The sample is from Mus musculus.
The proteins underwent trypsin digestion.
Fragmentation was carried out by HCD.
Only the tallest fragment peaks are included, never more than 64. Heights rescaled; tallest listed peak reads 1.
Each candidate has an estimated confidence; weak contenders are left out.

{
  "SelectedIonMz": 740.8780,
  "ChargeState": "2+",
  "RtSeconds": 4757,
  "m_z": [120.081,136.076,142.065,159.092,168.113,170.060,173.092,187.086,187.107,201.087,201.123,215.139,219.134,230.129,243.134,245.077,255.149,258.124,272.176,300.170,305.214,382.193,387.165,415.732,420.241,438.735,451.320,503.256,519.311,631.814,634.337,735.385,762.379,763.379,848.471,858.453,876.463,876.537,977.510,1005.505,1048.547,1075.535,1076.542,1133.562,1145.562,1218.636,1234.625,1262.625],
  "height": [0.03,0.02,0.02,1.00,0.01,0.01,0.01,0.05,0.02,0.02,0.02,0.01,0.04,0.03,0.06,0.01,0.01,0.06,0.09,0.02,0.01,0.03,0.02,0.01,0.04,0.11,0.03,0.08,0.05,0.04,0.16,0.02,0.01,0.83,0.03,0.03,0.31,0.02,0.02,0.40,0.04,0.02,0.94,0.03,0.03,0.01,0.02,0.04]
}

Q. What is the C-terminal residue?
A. Serine [S].

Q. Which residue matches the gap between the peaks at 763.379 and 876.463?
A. Difference 113.084, in line with leucine or isoleucine (L/I) (residue mass 113.084).

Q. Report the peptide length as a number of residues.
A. Number of residues: 10.

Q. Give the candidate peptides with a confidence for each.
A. (+304.21)-DVDEIEAWIS
Chance of being right: 99%

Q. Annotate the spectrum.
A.
y2: 219.13
b1: 420.24
b2: 519.31
b3: 634.34
b4: 763.38
b5: 876.46
b6: 1005.51
b7: 1076.54
b8: 1262.63
y2-H2O: 201.12
b5-H2O: 858.45
a4: 735.39
a5: 848.47
a6: 977.51
a7: 1048.55
a8: 1234.63
internal EA-CO: 173.09
internal EA: 201.09
internal EI-CO: 215.14
internal AW-CO: 230.13
internal EI: 243.13
internal DE: 245.08
internal AW: 258.12
internal WI-CO: 272.18
internal WI: 300.17
internal EAW: 387.17
immonium W: 159.09
tag ion: 305.21

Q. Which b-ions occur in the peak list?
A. b1, b2, b3, b4, b5, b6, b7 and b8.

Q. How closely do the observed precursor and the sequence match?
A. Error in ppm: -0.2 (calculated m/z 740.8782).